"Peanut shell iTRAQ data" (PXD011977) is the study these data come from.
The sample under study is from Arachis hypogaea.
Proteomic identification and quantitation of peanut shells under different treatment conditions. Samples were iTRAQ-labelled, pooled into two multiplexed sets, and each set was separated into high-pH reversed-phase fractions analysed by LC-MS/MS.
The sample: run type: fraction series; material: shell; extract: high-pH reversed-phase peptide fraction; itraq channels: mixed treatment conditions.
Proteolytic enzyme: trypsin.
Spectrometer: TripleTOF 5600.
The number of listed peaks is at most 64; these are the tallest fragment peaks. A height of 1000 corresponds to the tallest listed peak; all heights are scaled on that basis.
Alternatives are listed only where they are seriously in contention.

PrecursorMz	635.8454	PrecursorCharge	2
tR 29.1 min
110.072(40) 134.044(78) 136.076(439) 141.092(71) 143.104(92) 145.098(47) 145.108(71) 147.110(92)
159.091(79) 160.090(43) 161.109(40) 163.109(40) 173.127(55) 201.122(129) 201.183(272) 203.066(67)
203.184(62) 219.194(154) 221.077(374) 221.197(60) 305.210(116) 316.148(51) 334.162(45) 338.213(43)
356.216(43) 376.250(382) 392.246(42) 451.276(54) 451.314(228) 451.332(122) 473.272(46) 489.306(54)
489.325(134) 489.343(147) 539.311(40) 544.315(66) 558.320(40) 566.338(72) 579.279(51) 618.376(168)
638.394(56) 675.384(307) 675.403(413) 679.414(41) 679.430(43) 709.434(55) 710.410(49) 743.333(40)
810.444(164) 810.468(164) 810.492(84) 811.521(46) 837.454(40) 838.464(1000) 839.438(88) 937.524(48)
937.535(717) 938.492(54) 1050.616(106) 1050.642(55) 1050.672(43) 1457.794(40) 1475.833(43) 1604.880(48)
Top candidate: [iTRAQ8plex]-AIEGYVLSN[Deamidated] (confident, 99%)
Modifications: an iTRAQ 8-plex tag on the N-terminus and deamidation on N9; Formula: C50[13C]7H91N12[15N]O19; Theoretical neutral mass: 1269.6759 Da; Backbone bonds with an ion: 8 of 8; Precursor neutral mass: 1269.676 Da; Residues whose order the peaks leave open: none
Ions assigned: 134.044 -> y1 +N[Deamidated]; 221.077 -> y2 +S; 334.162 -> y3 +L; 376.250 -> b1 +[iTRAQ8plex]-A; 489.325 -> b2 +I; 618.376 -> b3 +E; 675.403 -> b4 +G; 838.464 -> b5 +Y; 937.524 -> b6 +V; 1050.616 -> b7 +L; 203.066 -> y2-H2O; 316.148 -> y3-H2O; 810.468 -> a5; 173.127 -> int LS-CO; 201.122 -> int LS; 136.076 -> immonium Y